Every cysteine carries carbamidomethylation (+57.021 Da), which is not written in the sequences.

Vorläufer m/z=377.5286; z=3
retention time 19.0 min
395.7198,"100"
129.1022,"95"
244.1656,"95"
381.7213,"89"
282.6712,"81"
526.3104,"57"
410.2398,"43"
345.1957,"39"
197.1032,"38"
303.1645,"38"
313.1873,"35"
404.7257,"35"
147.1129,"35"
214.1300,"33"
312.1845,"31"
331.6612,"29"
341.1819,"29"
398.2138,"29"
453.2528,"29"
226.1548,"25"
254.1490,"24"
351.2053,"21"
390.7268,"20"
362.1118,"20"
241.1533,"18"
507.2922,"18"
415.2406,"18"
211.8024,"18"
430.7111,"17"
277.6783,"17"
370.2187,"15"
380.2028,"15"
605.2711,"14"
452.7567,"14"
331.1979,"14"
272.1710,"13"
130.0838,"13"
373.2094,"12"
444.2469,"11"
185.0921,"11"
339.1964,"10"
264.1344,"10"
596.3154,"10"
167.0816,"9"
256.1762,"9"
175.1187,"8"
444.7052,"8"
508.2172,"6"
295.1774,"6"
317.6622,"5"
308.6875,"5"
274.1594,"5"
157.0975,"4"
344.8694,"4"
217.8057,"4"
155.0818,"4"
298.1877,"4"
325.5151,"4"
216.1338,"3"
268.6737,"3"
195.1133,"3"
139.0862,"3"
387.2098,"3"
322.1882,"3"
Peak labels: y1-H2O 129.1022 | y1 147.1129 | y3-H3PO4^2+ 157.0975 | b2-NH3 197.1032 | b2 214.1300 | y2-H2O 226.1548 | y2 244.1656 | y5-H3PO4^2+ 254.1490 | b6^2+ 312.1845 | y3-H3PO4 313.1873 | precursor-H3PO4^3+ 344.8694 | internal-PPS(ph) 362.1118 | a4 370.2187 | b4-H2O 380.2028 | b4 398.2138 | y4-H3PO4 410.2398 | y5-H3PO4 507.2922 | y4 508.2172 | b5 526.3104 | y5 605.2711
Ranking:
* GRPSKPPS(ph)PK 0.99
Precursor mass error: -0.5 ppm | Matched intensity: 44% | Bonds covered: 6 of 9 | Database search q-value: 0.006 | Residues the ladder does not order: G1-R2, P3-S4, P7-S8

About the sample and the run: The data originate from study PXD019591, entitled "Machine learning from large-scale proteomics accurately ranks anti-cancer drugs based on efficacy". The sample was prepared from Homo sapiens. Recorded for this sample: material: cancer cell line. Peptides were generated by digestion with trypsin. These spectra were measured on Q Exactive Plus.